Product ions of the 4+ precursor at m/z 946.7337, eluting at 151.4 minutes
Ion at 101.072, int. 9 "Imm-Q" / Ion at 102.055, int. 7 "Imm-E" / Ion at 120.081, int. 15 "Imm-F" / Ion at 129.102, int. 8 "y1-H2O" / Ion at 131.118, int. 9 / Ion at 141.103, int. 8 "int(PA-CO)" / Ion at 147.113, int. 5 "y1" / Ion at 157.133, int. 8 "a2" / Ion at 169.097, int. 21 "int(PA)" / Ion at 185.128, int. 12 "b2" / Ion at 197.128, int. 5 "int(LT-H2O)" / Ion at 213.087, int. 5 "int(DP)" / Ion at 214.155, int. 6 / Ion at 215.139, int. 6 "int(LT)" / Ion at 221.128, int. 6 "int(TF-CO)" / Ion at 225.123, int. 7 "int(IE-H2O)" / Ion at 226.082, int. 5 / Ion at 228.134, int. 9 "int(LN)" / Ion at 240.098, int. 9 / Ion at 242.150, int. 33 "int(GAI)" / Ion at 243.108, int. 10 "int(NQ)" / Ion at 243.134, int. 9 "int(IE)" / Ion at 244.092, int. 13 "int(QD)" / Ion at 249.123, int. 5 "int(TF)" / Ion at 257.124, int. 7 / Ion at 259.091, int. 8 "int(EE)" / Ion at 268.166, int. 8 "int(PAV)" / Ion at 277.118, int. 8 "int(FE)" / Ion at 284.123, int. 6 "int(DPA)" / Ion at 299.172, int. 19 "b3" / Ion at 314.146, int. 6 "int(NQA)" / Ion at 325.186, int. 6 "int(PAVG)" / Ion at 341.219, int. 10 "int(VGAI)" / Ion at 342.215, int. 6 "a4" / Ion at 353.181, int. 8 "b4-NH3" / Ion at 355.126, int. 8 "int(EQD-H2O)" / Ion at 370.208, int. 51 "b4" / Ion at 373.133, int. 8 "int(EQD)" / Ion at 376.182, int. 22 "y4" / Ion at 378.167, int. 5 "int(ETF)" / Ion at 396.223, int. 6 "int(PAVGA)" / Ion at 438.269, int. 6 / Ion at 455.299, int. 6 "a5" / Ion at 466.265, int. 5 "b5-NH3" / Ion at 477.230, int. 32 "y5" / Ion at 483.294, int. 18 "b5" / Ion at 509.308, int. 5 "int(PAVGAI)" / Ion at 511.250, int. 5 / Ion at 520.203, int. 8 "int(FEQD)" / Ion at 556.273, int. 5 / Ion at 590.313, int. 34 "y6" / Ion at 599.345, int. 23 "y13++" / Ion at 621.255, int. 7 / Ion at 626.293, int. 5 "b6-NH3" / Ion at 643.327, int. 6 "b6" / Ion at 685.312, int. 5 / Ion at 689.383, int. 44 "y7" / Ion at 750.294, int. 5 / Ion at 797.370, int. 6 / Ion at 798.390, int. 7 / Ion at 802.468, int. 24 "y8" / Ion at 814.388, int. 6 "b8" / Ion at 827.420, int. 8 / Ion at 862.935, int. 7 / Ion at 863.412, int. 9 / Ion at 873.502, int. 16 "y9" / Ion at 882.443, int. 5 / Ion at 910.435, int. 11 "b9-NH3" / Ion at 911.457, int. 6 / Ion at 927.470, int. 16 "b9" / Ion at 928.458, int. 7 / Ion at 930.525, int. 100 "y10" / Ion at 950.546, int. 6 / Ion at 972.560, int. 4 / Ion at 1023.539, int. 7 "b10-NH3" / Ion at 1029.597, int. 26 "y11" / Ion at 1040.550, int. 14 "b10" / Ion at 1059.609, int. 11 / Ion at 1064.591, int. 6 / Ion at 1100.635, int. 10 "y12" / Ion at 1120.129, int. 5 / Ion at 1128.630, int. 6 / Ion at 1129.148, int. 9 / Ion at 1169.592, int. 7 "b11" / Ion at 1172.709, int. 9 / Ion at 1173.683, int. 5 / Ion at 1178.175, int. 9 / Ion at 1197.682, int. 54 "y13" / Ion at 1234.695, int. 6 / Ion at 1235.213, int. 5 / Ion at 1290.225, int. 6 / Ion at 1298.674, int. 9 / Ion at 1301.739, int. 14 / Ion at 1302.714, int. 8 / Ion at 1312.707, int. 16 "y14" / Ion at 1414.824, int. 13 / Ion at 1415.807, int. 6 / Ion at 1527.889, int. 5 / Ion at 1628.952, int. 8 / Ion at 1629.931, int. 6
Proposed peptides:
  ALNALC[+57.0215]NGLIEELNQALETFEQDPAVGAIVLTGGDK [99%]
Chemical formula: C164H267N43O57S | Theoretical neutral mass: 3782.9037 Da | Share of listed intensity explained: 76% | Bonds covered: 21 of 35 | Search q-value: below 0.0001 | Neutral mass: 3782.906 Da | Order not fixed by the main ion series: A1-L2, N7-G8, E12-Q22, G33-D35

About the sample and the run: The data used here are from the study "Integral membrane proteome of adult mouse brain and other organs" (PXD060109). Sample: Mus musculus. Sample details: genotype: wild type; material: kidney; extract: integral membrane fraction (carbonate-extracted); time: adult. The sample was digested using trypsin.